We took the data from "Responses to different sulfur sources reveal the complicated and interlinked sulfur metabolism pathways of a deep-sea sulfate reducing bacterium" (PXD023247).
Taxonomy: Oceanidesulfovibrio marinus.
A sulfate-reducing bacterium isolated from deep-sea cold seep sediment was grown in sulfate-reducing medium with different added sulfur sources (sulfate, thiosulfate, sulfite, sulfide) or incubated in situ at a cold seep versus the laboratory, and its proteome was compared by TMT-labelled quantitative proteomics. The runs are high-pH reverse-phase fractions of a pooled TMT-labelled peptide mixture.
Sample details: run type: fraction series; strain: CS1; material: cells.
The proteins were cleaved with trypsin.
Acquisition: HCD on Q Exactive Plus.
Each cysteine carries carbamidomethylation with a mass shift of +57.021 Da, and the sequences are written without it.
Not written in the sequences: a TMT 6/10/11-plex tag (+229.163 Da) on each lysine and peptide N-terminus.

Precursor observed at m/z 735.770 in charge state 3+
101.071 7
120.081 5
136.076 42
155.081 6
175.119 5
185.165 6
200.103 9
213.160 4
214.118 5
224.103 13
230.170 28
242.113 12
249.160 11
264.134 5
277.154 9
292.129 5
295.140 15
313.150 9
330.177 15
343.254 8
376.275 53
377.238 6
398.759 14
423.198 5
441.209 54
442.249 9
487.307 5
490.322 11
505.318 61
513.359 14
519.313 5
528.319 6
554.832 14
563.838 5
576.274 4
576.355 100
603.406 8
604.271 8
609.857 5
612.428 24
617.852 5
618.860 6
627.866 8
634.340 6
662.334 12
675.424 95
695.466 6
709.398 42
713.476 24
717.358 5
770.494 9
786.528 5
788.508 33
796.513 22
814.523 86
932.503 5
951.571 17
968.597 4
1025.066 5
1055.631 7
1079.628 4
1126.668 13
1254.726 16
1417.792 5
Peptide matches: {"LGIVTTPGSAQYIVAEK": "confident, 99%"}
Chemical formula: C95[13C]8H171N21[15N]2O29; Intensity explained: 78%; Neutral mass: 2204.288 Da; Residues whose order the peaks leave open: G2-I3, P7-G8
Peak annotations: y1 at 376.275, y2 at 505.318, y3 at 576.355, y4 at 675.424, y5 at 788.508, y6 at 951.571, y7 at 1079.628, b1 at 343.254, b3 at 513.359, b4 at 612.428, b5 at 713.476, b6 at 814.523, b8 at 968.597, b9 at 1055.631, b10 at 1126.668, b11 at 1254.726, b12 at 1417.792, y2-H2O at 487.307, y5-H2O at 770.494, b5-H2O at 695.466, b6-H2O at 796.513, a6 at 786.528, PG internal at 155.081, IV-CO internal at 185.165, AQ internal at 200.103, IV internal at 213.160, PGS-H2O internal at 224.103, PGS internal at 242.113, YI-CO internal at 249.160, QY-CO internal at 264.134, YI internal at 277.154, QY internal at 292.129, PGSA internal at 313.150, PGSAQ internal at 441.209, PGSAQY internal at 604.271, Q immonium at 101.071, Y immonium at 136.076, tag ion at 230.170